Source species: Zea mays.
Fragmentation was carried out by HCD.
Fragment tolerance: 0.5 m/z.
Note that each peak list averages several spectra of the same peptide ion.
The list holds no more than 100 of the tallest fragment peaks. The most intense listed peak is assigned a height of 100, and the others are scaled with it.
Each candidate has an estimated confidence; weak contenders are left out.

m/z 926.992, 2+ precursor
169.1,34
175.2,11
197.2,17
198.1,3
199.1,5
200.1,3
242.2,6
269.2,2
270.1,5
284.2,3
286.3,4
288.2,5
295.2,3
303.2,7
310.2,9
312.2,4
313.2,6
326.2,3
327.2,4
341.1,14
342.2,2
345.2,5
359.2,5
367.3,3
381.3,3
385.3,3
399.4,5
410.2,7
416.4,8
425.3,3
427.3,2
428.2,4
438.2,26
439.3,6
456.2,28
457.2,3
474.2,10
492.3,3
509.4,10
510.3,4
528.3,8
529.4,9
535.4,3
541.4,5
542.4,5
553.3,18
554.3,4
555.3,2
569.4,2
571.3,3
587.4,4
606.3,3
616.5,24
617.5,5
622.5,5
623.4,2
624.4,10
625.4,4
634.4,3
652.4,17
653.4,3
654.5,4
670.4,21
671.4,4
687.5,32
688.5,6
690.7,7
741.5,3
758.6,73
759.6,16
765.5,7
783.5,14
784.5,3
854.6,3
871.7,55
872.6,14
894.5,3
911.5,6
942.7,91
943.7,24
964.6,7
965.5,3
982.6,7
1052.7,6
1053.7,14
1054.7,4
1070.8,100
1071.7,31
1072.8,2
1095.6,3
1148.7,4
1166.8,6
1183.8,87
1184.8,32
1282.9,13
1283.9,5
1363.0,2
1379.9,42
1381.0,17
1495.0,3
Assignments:
- 175.2: y1 +R
- 303.2: y2 +Q
- 416.4: y3 +L
- 529.4: y4 +L
- 616.5: y5 +S
- 687.5: y6 +A
- 758.6: y7 +A
- 871.7: y8 +I
- 942.7: y9 +A
- 1070.8: y10 +Q
- 1183.8: y11 +L
- 1282.9: y12 +V
- 1379.9: y13 +P
- 690.7: y13^2
- 1495.0: y14 +D
- 359.2: b4
- 474.2: b5 +D
- 571.3: b6 +P
- 670.4: b7 +V
- 783.5: b8 +L
- 911.5: b9 +Q
- 982.6: b10 +A
- 1095.6: b11 +I
- 286.3: y2-NH3
- 399.4: y3-NH3
- 741.5: y7-NH3
- 854.6: y8-NH3
- 1052.7: y10-H2O
- 1053.7: y10-NH3
- 1363.0: y13-NH3
- 169.1: b2-H2O
- 341.1: b4-H2O
- 456.2: b5-H2O
- 553.3: b6-H2O
- 652.4: b7-H2O
- 765.5: b8-H2O
- 894.5: b9-NH3
- 964.6: b10-H2O
- 1148.7: b12-H2O
- 617.5: y5+i
- 653.4: b7-H2O+i
- 671.4: b7+i
- 688.5: y6+i
- 759.6: y7+i
- 784.5: b8+i
- 872.6: y8+i
- 943.7: y9+i
- 1054.7: y10-NH3+i
- 1071.7: y10+i
- 1184.8: y11+i
- 1283.9: y12+i
- 1381.0: y13+i
Likeliest peptide: EGGDDPVLQAIAASLLQR (0.99)
Monoisotopic mass: 1851.9690 Da